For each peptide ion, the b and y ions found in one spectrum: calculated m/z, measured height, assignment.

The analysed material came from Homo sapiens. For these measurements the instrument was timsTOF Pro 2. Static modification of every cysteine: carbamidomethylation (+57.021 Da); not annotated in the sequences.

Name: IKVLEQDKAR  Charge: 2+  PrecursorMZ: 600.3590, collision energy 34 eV
242.186 27 b2
341.255 47 b3
374.251 25 y3
454.339 37 b4
489.278 11 y4
583.381 27 b5
617.337 28 y5
746.379 65 y6
826.467 41 b7
859.463 67 y7
958.532 100 y8
1086.627 22 y9

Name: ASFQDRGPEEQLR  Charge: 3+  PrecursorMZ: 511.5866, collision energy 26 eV
386.203 22 y6++
434.203 11 b4
492.765 22 y8++
545.304 32 y4
550.278 40 y9++
614.307 100 y10++
674.347 28 y5
687.842 42 y11++
731.358 21 y12++
771.400 6 y6
828.421 5 y7

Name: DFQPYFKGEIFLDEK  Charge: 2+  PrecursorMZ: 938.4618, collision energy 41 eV
276.155 64 y2
391.161 60 b3
391.182 51 y3
504.266 58 y4
651.277 56 b5
651.335 29 y5
764.419 71 y6
798.346 47 b6
950.483 87 y8
983.462 49 b8
1078.578 51 y9
1225.646 100 y10
1388.710 22 y11
1485.741 31 b12
1485.762 22 y12
1600.768 24 b13

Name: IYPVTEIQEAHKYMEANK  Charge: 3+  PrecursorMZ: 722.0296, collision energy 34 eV
277.155 100 b2
332.193 9 y3
374.207 44 b3
461.235 70 y4
510.750 48 y8++
546.269 52 y9++
592.276 41 y5
610.790 20 y10++
641.327 62 b11++
674.819 9 y11++
731.361 26 y12++
755.339 53 y6
795.883 49 y13++
846.406 68 y14++
883.434 9 y7
895.941 27 y15++
944.467 59 y16++
952.467 52 b16++
1020.493 40 y8
1025.999 67 y17++
1091.530 32 y9
1220.573 9 y10
1348.631 22 y11
1590.758 9 y13

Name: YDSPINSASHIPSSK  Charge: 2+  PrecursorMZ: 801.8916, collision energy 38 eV
279.098 18 b2
321.177 19 y3
366.130 8 b3
418.230 100 y4
463.182 12 b4
531.314 15 y5
576.266 7 b5
668.373 18 y6
690.309 11 b6
755.405 21 y7
777.341 7 b7
826.442 15 y8
848.378 13 b8
913.474 18 y9
935.411 3 b9
1027.517 15 y10
1072.469 21 b10
1140.601 7 y11
1185.553 3 b11
1237.654 16 y12
1324.686 10 y13
1369.638 20 b13
1456.670 8 b14